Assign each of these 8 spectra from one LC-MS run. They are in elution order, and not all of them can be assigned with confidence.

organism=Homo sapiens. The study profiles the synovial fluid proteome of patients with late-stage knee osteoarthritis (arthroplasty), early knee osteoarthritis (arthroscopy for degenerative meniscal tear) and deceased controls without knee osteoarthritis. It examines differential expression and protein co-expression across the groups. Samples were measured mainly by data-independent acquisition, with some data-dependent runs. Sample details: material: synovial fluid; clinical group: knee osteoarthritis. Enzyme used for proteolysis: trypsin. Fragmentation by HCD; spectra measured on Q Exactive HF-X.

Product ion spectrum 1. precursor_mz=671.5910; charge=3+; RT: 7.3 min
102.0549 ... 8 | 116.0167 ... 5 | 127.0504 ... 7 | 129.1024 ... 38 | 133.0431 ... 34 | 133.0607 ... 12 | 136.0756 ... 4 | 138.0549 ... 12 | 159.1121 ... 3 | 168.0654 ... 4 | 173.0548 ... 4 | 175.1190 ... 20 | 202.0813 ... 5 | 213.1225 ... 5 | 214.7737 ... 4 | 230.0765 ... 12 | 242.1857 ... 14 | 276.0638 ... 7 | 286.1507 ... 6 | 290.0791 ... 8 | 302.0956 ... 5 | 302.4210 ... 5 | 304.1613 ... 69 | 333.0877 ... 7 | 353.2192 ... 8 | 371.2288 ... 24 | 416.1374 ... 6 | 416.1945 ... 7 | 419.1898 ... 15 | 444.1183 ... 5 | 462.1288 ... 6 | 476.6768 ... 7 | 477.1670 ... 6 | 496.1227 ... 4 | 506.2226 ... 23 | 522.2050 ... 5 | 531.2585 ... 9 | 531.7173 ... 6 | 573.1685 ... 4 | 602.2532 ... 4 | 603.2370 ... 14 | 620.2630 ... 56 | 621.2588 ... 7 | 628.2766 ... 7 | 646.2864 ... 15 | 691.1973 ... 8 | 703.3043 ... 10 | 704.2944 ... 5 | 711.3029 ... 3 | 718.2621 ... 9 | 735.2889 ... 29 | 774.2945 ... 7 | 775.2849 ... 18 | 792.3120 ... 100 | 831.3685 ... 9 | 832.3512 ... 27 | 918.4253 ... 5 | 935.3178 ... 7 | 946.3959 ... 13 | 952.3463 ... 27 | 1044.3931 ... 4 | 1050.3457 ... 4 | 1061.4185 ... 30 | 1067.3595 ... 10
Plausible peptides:
1. KLEC(+57.02)N(+0.98)GENDC(+57.02)GDNSDER (confident, 99%)
Protein's organism: Homo sapiens
Assignments: 792.3120: y(7) | 304.1613: y(2) | 620.2630: y(5) | 133.0431: Imm-C(cam) | 1061.4185: b(9) | 735.2889: y(6) | 952.3463: y(8) | 832.3512: b(7) | 371.2288: b(3) | 506.2226: y(4) | 175.1190: y(1) | 775.2849: y(7)-NH3 | 646.2864: b(5) | 419.1898: y(3) | 242.1857: b(2) | 603.2370: y(5)-NH3 | 946.3959: b(8) | 230.0765: int. ND | 1067.3595: y(9) | 703.3043: b(6) | 531.2585: b(4) | 718.2621: y(6)-NH3 | 290.0791: int. EC(+57.02) | 102.0549: Imm-E | 353.2192: b(3)-H2O | 476.6768: y(8)++ | 333.0877: int. C(+57.02)N(+0.98)G | 276.0638: int. C(+57.02)N(+0.98) | 628.2766: b(5)-H2O | 774.2945: y(7)-H2O | 935.3178: y(8)-NH3 | 462.1288: int. EC(+57.02)N(+0.98)G | 286.1507: y(2)-H2O | 522.2050: b(9)-H2O++ | 302.0956: int. N(+0.98)GE | 202.0813: int. NS | 602.2532: y(5)-H2O | 1050.3457: y(9)-NH3 | 1044.3931: b(9)-NH3 | 173.0548: int. N(+0.98)G

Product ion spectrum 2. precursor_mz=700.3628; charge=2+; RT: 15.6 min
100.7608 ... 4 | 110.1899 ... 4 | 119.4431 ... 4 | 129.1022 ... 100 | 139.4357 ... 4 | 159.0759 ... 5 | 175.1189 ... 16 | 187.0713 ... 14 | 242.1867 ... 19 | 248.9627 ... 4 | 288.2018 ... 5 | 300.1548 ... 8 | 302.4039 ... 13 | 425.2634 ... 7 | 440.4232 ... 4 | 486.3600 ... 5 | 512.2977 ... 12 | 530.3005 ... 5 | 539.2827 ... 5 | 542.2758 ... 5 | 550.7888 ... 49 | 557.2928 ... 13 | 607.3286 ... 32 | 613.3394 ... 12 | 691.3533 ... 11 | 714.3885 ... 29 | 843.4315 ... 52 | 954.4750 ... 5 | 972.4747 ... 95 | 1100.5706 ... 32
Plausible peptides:
1. GEIKEETTSHLR (confident, 99%)
Specificity: one end was not made by the enzyme
Assignments: 972.4747: y(8) | 843.4315: y(7) | 550.7888: y(9)++ | 1100.5706: y(9) | 607.3286: y(10)++ | 714.3885: y(6) | 242.1867: int. IK | 175.1189: y(1) | 187.0713: b(2) | 557.2928: b(5) | 512.2977: y(4) | 613.3394: y(5) | 691.3533: p-H2O++ | 300.1548: b(3) | 425.2634: y(3) | 542.2758: y(9)-NH3++ | 288.2018: y(2) | 539.2827: b(5)-H2O | 159.0759: a(2)

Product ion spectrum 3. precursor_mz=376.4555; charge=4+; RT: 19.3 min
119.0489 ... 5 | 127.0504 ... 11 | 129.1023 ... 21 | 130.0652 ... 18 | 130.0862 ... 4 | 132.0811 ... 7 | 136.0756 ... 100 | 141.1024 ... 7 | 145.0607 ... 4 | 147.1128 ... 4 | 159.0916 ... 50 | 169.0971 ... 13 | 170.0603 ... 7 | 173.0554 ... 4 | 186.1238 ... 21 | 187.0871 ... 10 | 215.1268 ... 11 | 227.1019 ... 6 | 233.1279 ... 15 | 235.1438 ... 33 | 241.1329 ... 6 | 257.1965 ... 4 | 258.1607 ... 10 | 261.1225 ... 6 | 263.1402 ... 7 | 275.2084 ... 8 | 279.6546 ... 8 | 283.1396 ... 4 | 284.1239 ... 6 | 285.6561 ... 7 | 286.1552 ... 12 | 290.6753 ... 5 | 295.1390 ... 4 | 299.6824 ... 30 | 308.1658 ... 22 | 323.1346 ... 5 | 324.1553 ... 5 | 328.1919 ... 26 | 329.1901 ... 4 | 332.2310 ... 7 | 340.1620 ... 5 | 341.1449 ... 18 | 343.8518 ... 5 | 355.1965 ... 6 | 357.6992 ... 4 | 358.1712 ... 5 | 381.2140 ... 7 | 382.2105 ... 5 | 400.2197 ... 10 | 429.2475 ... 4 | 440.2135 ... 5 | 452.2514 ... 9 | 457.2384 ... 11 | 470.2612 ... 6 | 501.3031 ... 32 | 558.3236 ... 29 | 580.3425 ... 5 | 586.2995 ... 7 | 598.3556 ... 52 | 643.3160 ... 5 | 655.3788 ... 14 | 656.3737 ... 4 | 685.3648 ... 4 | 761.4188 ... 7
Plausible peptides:
1. GDK(+57.02)VWVYPPEKK (likely, 65%)
2. other (unlikely, 35%)
Assignments: 136.0756: Imm-Y | 598.3556: y(5) | 159.0916: Imm-W | 235.1438: int. VY-CO | 501.3031: y(4) | 299.6824: y(5)++ | 129.1023: y(1)-H2O | 341.1449: b(3)-NH3 | 233.1279: int. YP-CO | 286.1552: int. VW | 457.2384: b(4) | 258.1607: int. VW-CO | 400.2197: int. DK(+57.02)V | 452.2514: int. PPEK | 275.2084: y(2) | 761.4188: y(6) | 586.2995: int. DK(+57.02)VW | 263.1402: int. VY | 381.2140: y(6)++ | 355.1965: int. PEK | 227.1019: int. PE | 261.1225: int. YP | 643.3160: b(5) | 290.6753: y(5)-H2O++ | 358.1712: b(3) | 440.2135: b(4)-NH3 | 580.3425: y(5)-H2O | 340.1620: b(3)-H2O | 324.1553: int. PPE | 147.1128: y(1) | 429.2475: a(4) | 173.0554: b(2) | 130.0862: y(1)-NH3 | 145.0607: a(2) | 257.1965: y(2)-H2O

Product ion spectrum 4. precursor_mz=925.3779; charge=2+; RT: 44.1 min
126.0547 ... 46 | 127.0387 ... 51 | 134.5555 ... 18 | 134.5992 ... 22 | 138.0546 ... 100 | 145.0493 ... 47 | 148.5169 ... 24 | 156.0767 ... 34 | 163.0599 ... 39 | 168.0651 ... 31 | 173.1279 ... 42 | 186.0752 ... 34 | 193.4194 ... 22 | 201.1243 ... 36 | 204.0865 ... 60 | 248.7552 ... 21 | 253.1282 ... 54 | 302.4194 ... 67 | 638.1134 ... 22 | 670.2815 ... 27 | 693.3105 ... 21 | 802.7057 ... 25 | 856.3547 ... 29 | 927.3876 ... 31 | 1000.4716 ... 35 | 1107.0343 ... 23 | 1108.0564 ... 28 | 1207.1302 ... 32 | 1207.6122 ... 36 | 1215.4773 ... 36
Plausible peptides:
1. TM(+15.99)SGLEC(+57.02)QAWDSQSPH (probable, 90%)
Protein's organism: Homo sapiens
Specificity: one end was not made by the enzyme
Assignments: 253.1282: y(2) | 1215.4773: y(10) | 156.0767: y(1) | 927.3876: y(8) | 856.3547: y(7) | 670.2815: y(6)

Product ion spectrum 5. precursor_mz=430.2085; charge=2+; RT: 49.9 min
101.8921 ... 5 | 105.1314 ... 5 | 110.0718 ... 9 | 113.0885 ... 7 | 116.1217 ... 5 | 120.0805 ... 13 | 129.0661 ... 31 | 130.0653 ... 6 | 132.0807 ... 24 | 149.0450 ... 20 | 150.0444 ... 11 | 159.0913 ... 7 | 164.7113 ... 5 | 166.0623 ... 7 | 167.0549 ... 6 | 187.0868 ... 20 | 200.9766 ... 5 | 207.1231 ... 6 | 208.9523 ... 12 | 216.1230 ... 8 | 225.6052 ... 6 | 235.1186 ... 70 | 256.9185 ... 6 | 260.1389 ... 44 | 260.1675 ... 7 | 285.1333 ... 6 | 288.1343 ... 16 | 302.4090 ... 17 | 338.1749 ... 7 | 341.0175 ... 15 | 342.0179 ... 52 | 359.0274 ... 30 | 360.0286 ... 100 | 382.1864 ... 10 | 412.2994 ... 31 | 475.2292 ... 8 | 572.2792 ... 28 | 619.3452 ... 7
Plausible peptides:
1. TWPHFTA (possible, 50%)
2. other (possible, 50%)
Assignments: 260.1389: a(2) | 572.2792: y(5) | 288.1343: b(2) | 120.0805: Imm-F | 110.0718: Imm-H | 475.2292: y(4) | 159.0913: Imm-W | 338.1749: y(3)

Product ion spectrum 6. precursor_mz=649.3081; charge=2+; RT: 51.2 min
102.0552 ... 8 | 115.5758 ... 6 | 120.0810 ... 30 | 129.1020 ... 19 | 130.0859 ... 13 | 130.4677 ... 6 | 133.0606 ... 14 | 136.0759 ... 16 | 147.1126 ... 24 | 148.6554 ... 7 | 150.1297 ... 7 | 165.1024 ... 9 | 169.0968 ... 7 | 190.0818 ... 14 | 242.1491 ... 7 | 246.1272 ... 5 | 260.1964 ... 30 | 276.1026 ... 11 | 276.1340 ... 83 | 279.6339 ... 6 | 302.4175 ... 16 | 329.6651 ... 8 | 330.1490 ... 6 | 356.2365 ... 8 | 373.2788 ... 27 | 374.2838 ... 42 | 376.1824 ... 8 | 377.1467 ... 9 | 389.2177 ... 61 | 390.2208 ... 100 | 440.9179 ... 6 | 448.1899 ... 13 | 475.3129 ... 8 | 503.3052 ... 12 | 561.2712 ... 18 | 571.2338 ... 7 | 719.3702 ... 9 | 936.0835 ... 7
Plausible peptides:
1. TM(+15.99)QALPYSTVGN (likely, 80%)
2. other (unlikely, 20%)
Assignments: 561.2712: b(5) | 136.0759: Imm-Y | 190.0818: y(2) | 133.0606: y(1) | 448.1899: b(4) | 377.1467: b(3)

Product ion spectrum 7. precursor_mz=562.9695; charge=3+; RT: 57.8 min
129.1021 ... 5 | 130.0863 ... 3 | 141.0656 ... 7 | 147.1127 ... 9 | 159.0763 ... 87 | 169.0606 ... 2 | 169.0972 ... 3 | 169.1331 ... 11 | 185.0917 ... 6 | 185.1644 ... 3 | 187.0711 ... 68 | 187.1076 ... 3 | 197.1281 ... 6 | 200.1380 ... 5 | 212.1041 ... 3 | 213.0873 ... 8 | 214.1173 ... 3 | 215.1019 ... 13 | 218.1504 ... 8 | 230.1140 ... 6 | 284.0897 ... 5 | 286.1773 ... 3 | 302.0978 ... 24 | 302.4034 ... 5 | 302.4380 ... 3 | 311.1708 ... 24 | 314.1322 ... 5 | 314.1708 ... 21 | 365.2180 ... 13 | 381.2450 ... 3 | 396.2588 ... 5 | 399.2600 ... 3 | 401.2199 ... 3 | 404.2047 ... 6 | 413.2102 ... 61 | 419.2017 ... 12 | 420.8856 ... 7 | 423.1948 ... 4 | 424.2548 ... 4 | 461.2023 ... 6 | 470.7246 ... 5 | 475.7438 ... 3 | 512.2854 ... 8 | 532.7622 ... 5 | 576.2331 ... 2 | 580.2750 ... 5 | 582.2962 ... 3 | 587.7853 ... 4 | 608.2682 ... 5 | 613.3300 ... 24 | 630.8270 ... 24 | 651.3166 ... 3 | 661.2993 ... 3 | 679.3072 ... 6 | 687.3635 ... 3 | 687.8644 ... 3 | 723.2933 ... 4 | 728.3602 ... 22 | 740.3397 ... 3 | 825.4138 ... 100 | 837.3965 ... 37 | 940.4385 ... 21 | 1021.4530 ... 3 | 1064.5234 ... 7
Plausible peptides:
1. VDVIPVNLPGEH(+57.02)GQR (likely, 65%)
2. VDVIPVNLPGE(+57.02)HGQR (unlikely, 10%)
3. other (unlikely, 25%)
Localization is not certain.
Assignments, assuming the first: 837.3965: y(7) | 630.8270: y(11)++ | 314.1708: b(3) | 215.1019: b(2) | 419.2017: y(7)++ | 1064.5234: y(9) | 532.7622: y(9)++ | 740.3397: y(6) | 687.8644: y(12)++ isotope | 475.7438: y(8)++ | 187.1076: a(2) | 286.1773: a(3) | 582.2962: y(10)++ | 687.3635: y(12)++

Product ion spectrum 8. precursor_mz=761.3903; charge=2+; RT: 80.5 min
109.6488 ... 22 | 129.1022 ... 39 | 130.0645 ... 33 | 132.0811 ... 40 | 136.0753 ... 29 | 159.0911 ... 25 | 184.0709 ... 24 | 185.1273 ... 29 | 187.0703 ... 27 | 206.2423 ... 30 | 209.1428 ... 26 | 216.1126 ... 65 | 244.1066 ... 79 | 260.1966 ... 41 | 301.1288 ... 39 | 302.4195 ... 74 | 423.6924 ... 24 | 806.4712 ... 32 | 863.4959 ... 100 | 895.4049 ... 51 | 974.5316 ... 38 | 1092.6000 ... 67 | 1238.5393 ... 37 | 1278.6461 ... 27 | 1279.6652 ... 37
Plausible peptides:
1. GWGETQGTFGAGLLK (probable, 90%)
Protein's organism: Homo sapiens
Specificity: one end was not made by the enzyme
Assignments: 863.4959: y(9) | 244.1066: b(2) | 1092.6000: y(11) | 216.1126: a(2) | 260.1966: y(2) | 129.1022: y(1)-H2O | 301.1288: b(3) | 974.5316: y(10)-NH3 | 806.4712: y(8) | 187.0703: int. GE | 159.0911: Imm-W